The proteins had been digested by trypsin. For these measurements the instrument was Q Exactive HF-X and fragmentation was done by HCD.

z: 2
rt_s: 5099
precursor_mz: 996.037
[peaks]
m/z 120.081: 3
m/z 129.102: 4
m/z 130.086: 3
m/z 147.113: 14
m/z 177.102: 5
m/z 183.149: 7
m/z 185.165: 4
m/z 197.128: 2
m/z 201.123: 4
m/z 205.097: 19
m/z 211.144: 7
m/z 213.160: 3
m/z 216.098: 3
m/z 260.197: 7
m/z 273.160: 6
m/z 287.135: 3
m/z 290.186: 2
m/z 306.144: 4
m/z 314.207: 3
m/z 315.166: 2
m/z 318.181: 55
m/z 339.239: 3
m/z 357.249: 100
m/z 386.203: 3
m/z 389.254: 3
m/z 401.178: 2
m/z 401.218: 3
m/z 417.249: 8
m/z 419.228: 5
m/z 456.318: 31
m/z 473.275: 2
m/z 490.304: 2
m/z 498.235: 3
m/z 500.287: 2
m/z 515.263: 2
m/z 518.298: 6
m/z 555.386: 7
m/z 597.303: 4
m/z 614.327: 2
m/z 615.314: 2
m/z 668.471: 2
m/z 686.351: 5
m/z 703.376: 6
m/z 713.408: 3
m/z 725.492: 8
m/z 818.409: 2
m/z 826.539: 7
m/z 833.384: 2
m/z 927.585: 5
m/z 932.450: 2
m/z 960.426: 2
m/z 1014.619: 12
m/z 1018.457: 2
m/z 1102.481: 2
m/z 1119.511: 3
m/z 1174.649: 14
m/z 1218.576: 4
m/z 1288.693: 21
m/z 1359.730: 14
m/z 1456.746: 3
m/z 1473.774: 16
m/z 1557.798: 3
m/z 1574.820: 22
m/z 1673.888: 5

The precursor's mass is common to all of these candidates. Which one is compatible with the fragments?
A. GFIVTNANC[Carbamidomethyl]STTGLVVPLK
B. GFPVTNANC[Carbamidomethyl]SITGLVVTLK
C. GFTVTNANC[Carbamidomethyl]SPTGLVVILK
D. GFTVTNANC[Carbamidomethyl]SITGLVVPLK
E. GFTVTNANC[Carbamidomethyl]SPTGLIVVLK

Answer: A
Compare the matched b and y ions: 21 for A, 4 for B, 4 for C, 10 for D and 4 for E.

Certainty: 0.99
Labelled peaks: 120.081 (imm. F) | 129.102 (y1-18) | 130.086 (y1-17) | 147.113 (y1) | 177.102 (a2) | 183.149 (PL-28 internal) | 185.165 (IV-28 internal) | 197.128 (VP internal) | 201.123 (VT internal) | 205.097 (b2) | 211.144 (PL internal) | 213.160 (IV internal) | 216.098 (TN internal) | 260.197 (y2) | 287.135 (TNA internal) | 290.186 (a3) | 314.207 (IVT internal) | 315.166 (VTN internal) | 318.181 (b3) | 339.239 (y3-18) | 357.249 (y3) | 386.203 (VTNA internal) | 389.254 (a4) | 401.178 (TNAN internal) | 417.249 (b4) | 456.318 (y4) | 490.304 (a5) | 500.287 (b5-18) | 518.298 (b5) | 555.386 (y5) | 614.327 (b6-18) | 615.314 (b6-17) | 668.471 (y6) | 686.351 (b7-17) | 703.376 (b7) | 725.492 (y7) | 826.539 (y8) | 927.585 (y9) | 960.426 (b9-17) | 1014.619 (y10) | 1174.649 (y11) | 1288.693 (y12) | 1359.730 (y13) | 1456.746 (y14-17) | 1473.774 (y14) | 1557.798 (y15-17) | 1574.820 (y15) | 1673.888 (y16)